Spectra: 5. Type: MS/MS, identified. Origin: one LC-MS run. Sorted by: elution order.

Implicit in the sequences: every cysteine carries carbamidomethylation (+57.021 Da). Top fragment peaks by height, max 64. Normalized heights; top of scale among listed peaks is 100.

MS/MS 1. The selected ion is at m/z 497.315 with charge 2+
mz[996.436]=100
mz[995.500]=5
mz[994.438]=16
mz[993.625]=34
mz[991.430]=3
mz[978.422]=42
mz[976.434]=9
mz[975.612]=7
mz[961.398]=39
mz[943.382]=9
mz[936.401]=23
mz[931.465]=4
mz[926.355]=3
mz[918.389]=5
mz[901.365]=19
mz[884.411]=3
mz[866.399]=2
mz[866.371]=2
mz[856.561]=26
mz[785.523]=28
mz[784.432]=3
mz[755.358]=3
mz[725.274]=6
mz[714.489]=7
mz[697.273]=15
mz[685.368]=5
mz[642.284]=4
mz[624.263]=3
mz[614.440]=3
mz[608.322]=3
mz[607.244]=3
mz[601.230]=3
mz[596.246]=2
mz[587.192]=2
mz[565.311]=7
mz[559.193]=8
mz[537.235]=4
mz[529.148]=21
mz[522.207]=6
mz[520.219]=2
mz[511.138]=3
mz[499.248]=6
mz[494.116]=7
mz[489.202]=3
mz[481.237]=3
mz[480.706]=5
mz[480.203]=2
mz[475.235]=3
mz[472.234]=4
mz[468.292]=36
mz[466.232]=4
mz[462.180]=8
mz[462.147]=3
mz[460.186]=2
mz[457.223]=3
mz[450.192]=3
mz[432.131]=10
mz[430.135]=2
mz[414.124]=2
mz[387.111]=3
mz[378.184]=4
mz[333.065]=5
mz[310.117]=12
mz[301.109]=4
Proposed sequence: HAATLIIVR (good, 90%)
Share of listed intensity explained: 15% | Bond coverage: 3 of 8 | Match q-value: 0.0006
Peak labels:
mz[996.436]=100 "n/a"
mz[995.500]=5 "n/a"
mz[994.438]=16 "n/a"
mz[993.625]=34 "precursor"
mz[991.430]=3 "n/a"
mz[978.422]=42 "n/a"
mz[976.434]=9 "n/a"
mz[975.612]=7 "n/a"
mz[961.398]=39 "n/a"
mz[943.382]=9 "n/a"
mz[936.401]=23 "n/a"
mz[931.465]=4 "n/a"
mz[926.355]=3 "n/a"
mz[918.389]=5 "n/a"
mz[901.365]=19 "n/a"
mz[884.411]=3 "n/a"
mz[866.399]=2 "n/a"
mz[866.371]=2 "n/a"
mz[856.561]=26 "y8"
mz[785.523]=28 "y7"
mz[784.432]=3 "n/a"
mz[755.358]=3 "n/a"
mz[725.274]=6 "n/a"
mz[714.489]=7 "y6"
mz[697.273]=15 "n/a"
mz[685.368]=5 "n/a"
mz[642.284]=4 "n/a"
mz[624.263]=3 "n/a"
mz[614.440]=3 "n/a"
mz[608.322]=3 "n/a"
mz[607.244]=3 "n/a"
mz[601.230]=3 "n/a"
mz[596.246]=2 "n/a"
mz[587.192]=2 "n/a"
mz[565.311]=7 "n/a"
mz[559.193]=8 "n/a"
mz[537.235]=4 "n/a"
mz[529.148]=21 "n/a"
mz[522.207]=6 "n/a"
mz[520.219]=2 "n/a"
mz[511.138]=3 "n/a"
mz[499.248]=6 "n/a"
mz[494.116]=7 "n/a"
mz[489.202]=3 "n/a"
mz[481.237]=3 "n/a"
mz[480.706]=5 "n/a"
mz[480.203]=2 "n/a"
mz[475.235]=3 "n/a"
mz[472.234]=4 "n/a"
mz[468.292]=36 "n/a"
mz[466.232]=4 "n/a"
mz[462.180]=8 "n/a"
mz[462.147]=3 "n/a"
mz[460.186]=2 "n/a"
mz[457.223]=3 "n/a"
mz[450.192]=3 "n/a"
mz[432.131]=10 "n/a"
mz[430.135]=2 "n/a"
mz[414.124]=2 "n/a"
mz[387.111]=3 "n/a"
mz[378.184]=4 "n/a"
mz[333.065]=5 "n/a"
mz[310.117]=12 "n/a"
mz[301.109]=4 "n/a"

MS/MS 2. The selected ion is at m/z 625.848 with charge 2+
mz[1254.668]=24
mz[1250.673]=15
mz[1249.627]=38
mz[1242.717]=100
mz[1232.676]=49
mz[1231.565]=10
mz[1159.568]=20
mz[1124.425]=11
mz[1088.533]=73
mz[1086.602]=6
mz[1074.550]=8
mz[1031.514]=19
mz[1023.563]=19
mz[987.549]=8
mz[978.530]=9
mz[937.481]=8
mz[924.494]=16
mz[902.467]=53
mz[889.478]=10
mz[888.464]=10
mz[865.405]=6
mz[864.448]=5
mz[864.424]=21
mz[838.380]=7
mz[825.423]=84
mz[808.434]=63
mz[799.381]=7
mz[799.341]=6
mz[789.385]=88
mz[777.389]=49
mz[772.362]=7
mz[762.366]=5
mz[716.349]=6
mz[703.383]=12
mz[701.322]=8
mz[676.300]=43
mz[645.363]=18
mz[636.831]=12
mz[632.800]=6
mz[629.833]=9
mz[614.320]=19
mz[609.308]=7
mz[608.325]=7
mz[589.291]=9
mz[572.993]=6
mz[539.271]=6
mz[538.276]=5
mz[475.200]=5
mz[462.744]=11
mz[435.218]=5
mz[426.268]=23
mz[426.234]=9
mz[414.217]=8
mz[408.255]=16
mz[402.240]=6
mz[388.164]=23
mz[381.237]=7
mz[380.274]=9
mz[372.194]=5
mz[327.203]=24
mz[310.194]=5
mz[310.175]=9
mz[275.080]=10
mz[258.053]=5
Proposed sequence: QVVVPNPDVAGR (good, 90%)
Share of listed intensity explained: 19% | Bond coverage: 5 of 11 | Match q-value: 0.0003
Peak labels:
mz[1254.668]=24 "n/a"
mz[1250.673]=15 "n/a"
mz[1249.627]=38 "n/a"
mz[1242.717]=100 "n/a"
mz[1232.676]=49 "n/a"
mz[1231.565]=10 "n/a"
mz[1159.568]=20 "n/a"
mz[1124.425]=11 "n/a"
mz[1088.533]=73 "n/a"
mz[1086.602]=6 "n/a"
mz[1074.550]=8 "n/a"
mz[1031.514]=19 "n/a"
mz[1023.563]=19 "y10"
mz[987.549]=8 "n/a"
mz[978.530]=9 "n/a"
mz[937.481]=8 "n/a"
mz[924.494]=16 "y9"
mz[902.467]=53 "n/a"
mz[889.478]=10 "n/a"
mz[888.464]=10 "n/a"
mz[865.405]=6 "n/a"
mz[864.448]=5 "n/a"
mz[864.424]=21 "n/a"
mz[838.380]=7 "n/a"
mz[825.423]=84 "y8"
mz[808.434]=63 "n/a"
mz[799.381]=7 "n/a"
mz[799.341]=6 "n/a"
mz[789.385]=88 "n/a"
mz[777.389]=49 "n/a"
mz[772.362]=7 "n/a"
mz[762.366]=5 "n/a"
mz[716.349]=6 "n/a"
mz[703.383]=12 "n/a"
mz[701.322]=8 "n/a"
mz[676.300]=43 "n/a"
mz[645.363]=18 "n/a"
mz[636.831]=12 "n/a"
mz[632.800]=6 "n/a"
mz[629.833]=9 "n/a"
mz[614.320]=19 "y6"
mz[609.308]=7 "n/a"
mz[608.325]=7 "n/a"
mz[589.291]=9 "n/a"
mz[572.993]=6 "n/a"
mz[539.271]=6 "n/a"
mz[538.276]=5 "n/a"
mz[475.200]=5 "n/a"
mz[462.744]=11 "y9++"
mz[435.218]=5 "n/a"
mz[426.268]=23 "b4"
mz[426.234]=9 "n/a"
mz[414.217]=8 "n/a"
mz[408.255]=16 "b4-H2O"
mz[402.240]=6 "y4"
mz[388.164]=23 "n/a"
mz[381.237]=7 "n/a"
mz[380.274]=9 "n/a"
mz[372.194]=5 "n/a"
mz[327.203]=24 "b3"
mz[310.194]=5 "n/a"
mz[310.175]=9 "b3-NH3"
mz[275.080]=10 "n/a"
mz[258.053]=5 "n/a"

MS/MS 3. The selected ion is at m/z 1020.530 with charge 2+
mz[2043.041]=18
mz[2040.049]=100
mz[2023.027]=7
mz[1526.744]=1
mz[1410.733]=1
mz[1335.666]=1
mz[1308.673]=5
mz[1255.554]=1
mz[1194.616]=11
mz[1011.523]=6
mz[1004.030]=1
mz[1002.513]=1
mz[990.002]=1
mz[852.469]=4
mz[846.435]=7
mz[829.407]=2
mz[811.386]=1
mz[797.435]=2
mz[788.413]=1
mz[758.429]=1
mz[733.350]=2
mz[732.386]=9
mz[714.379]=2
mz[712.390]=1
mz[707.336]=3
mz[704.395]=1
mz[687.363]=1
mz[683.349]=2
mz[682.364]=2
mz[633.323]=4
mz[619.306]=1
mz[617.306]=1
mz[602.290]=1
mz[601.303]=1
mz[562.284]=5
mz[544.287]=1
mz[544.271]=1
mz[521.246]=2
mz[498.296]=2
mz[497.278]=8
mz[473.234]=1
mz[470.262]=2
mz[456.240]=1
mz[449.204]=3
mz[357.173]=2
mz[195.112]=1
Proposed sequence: YLGDLAVNPSGTGLGQPGAPR (good, 90%)
Share of listed intensity explained: 73% | Bond coverage: 8 of 20 | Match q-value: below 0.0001
Peak labels:
mz[2043.041]=18 "n/a"
mz[2040.049]=100 "precursor"
mz[2023.027]=7 "n/a"
mz[1526.744]=1 "b16-NH3"
mz[1410.733]=1 "n/a"
mz[1335.666]=1 "n/a"
mz[1308.673]=5 "y14"
mz[1255.554]=1 "n/a"
mz[1194.616]=11 "y13"
mz[1011.523]=6 "precursor-H2O++"
mz[1004.030]=1 "n/a"
mz[1002.513]=1 "n/a"
mz[990.002]=1 "n/a"
mz[852.469]=4 "y9"
mz[846.435]=7 "b8"
mz[829.407]=2 "b8-NH3"
mz[811.386]=1 "n/a"
mz[797.435]=2 "n/a"
mz[788.413]=1 "n/a"
mz[758.429]=1 "n/a"
mz[733.350]=2 "n/a"
mz[732.386]=9 "b7"
mz[714.379]=2 "b7-H2O"
mz[712.390]=1 "n/a"
mz[707.336]=3 "n/a"
mz[704.395]=1 "a7"
mz[687.363]=1 "n/a"
mz[683.349]=2 "n/a"
mz[682.364]=2 "y7"
mz[633.323]=4 "b6"
mz[619.306]=1 "n/a"
mz[617.306]=1 "n/a"
mz[602.290]=1 "n/a"
mz[601.303]=1 "n/a"
mz[562.284]=5 "b5"
mz[544.287]=1 "n/a"
mz[544.271]=1 "b5-H2O"
mz[521.246]=2 "n/a"
mz[498.296]=2 "n/a"
mz[497.278]=8 "y5"
mz[473.234]=1 "n/a"
mz[470.262]=2 "n/a"
mz[456.240]=1 "n/a"
mz[449.204]=3 "b4"
mz[357.173]=2 "n/a"
mz[195.112]=1 "n/a"

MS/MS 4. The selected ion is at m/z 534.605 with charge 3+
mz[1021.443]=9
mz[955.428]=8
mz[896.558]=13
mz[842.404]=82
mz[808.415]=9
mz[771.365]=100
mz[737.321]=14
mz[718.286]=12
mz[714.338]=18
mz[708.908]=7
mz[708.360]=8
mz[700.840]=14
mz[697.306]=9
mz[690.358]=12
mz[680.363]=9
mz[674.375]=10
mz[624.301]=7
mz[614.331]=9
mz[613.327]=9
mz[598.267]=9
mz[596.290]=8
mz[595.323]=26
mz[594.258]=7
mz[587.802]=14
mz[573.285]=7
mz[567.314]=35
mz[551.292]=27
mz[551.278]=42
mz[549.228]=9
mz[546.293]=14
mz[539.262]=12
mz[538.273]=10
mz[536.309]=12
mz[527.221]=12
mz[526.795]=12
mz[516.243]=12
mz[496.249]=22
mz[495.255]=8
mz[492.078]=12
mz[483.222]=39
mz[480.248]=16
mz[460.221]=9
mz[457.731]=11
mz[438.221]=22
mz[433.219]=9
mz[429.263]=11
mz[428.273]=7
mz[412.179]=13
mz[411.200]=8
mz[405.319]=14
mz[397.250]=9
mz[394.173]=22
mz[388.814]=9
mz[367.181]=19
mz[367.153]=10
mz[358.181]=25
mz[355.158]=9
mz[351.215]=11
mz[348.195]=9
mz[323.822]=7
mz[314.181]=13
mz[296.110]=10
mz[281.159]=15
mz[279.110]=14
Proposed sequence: IANGVSAFAGYAEGFK (good, 90%)
Share of listed intensity explained: 33% | Bond coverage: 6 of 15 | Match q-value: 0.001
Peak labels:
mz[1021.443]=9 "n/a"
mz[955.428]=8 "n/a"
mz[896.558]=13 "n/a"
mz[842.404]=82 "y8"
mz[808.415]=9 "n/a"
mz[771.365]=100 "y7"
mz[737.321]=14 "n/a"
mz[718.286]=12 "n/a"
mz[714.338]=18 "y6"
mz[708.908]=7 "n/a"
mz[708.360]=8 "n/a"
mz[700.840]=14 "y14-NH3++"
mz[697.306]=9 "y6-NH3"
mz[690.358]=12 "n/a"
mz[680.363]=9 "n/a"
mz[674.375]=10 "n/a"
mz[624.301]=7 "n/a"
mz[614.331]=9 "n/a"
mz[613.327]=9 "b7"
mz[598.267]=9 "n/a"
mz[596.290]=8 "n/a"
mz[595.323]=26 "b7-H2O"
mz[594.258]=7 "n/a"
mz[587.802]=14 "n/a"
mz[573.285]=7 "n/a"
mz[567.314]=35 "n/a"
mz[551.292]=27 "n/a"
mz[551.278]=42 "y5"
mz[549.228]=9 "n/a"
mz[546.293]=14 "n/a"
mz[539.262]=12 "n/a"
mz[538.273]=10 "n/a"
mz[536.309]=12 "n/a"
mz[527.221]=12 "n/a"
mz[526.795]=12 "n/a"
mz[516.243]=12 "n/a"
mz[496.249]=22 "n/a"
mz[495.255]=8 "n/a"
mz[492.078]=12 "n/a"
mz[483.222]=39 "n/a"
mz[480.248]=16 "y4"
mz[460.221]=9 "n/a"
mz[457.731]=11 "n/a"
mz[438.221]=22 "n/a"
mz[433.219]=9 "n/a"
mz[429.263]=11 "n/a"
mz[428.273]=7 "n/a"
mz[412.179]=13 "n/a"
mz[411.200]=8 "n/a"
mz[405.319]=14 "n/a"
mz[397.250]=9 "n/a"
mz[394.173]=22 "n/a"
mz[388.814]=9 "n/a"
mz[367.181]=19 "n/a"
mz[367.153]=10 "n/a"
mz[358.181]=25 "n/a"
mz[355.158]=9 "n/a"
mz[351.215]=11 "n/a"
mz[348.195]=9 "n/a"
mz[323.822]=7 "n/a"
mz[314.181]=13 "n/a"
mz[296.110]=10 "n/a"
mz[281.159]=15 "b3-H2O"
mz[279.110]=14 "n/a"

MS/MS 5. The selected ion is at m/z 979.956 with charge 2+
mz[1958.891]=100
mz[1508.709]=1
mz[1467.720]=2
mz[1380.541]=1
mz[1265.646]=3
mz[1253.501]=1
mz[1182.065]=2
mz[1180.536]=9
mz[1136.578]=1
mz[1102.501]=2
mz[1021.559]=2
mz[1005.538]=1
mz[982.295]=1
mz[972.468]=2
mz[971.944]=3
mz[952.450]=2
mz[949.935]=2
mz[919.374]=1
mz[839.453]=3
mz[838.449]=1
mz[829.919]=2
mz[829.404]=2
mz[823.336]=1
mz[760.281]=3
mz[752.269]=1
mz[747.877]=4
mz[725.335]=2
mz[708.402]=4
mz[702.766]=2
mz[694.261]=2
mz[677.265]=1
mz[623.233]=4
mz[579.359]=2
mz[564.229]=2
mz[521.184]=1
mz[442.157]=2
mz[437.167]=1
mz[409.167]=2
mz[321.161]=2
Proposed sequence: GEDYGTAEDAIEEYLRK (good, 90%)
Share of listed intensity explained: 69% | Bond coverage: 8 of 16 | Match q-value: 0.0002
Peak labels:
mz[1958.891]=100 "precursor"
mz[1508.709]=1 "n/a"
mz[1467.720]=2 "n/a"
mz[1380.541]=1 "b13"
mz[1265.646]=3 "y10"
mz[1253.501]=1 "n/a"
mz[1182.065]=2 "n/a"
mz[1180.536]=9 "n/a"
mz[1136.578]=1 "y9"
mz[1102.501]=2 "n/a"
mz[1021.559]=2 "y8"
mz[1005.538]=1 "n/a"
mz[982.295]=1 "n/a"
mz[972.468]=2 "n/a"
mz[971.944]=3 "n/a"
mz[952.450]=2 "n/a"
mz[949.935]=2 "n/a"
mz[919.374]=1 "n/a"
mz[839.453]=3 "n/a"
mz[838.449]=1 "n/a"
mz[829.919]=2 "n/a"
mz[829.404]=2 "y14++"
mz[823.336]=1 "n/a"
mz[760.281]=3 "n/a"
mz[752.269]=1 "n/a"
mz[747.877]=4 "y13++"
mz[725.335]=2 "n/a"
mz[708.402]=4 "y5"
mz[702.766]=2 "n/a"
mz[694.261]=2 "b7"
mz[677.265]=1 "n/a"
mz[623.233]=4 "b6"
mz[579.359]=2 "y4"
mz[564.229]=2 "n/a"
mz[521.184]=1 "n/a"
mz[442.157]=2 "n/a"
mz[437.167]=1 "n/a"
mz[409.167]=2 "n/a"
mz[321.161]=2 "n/a"

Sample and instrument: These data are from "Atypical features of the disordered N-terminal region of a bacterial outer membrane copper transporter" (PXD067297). The origin of the sample is Caulobacter vibrioides NA1000. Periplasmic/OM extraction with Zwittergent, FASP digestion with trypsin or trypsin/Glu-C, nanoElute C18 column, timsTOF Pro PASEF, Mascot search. Sample conditions: strain: NA1000; medium: PYE. The proteins had been digested by trypsin. Measured on timsTOF Pro.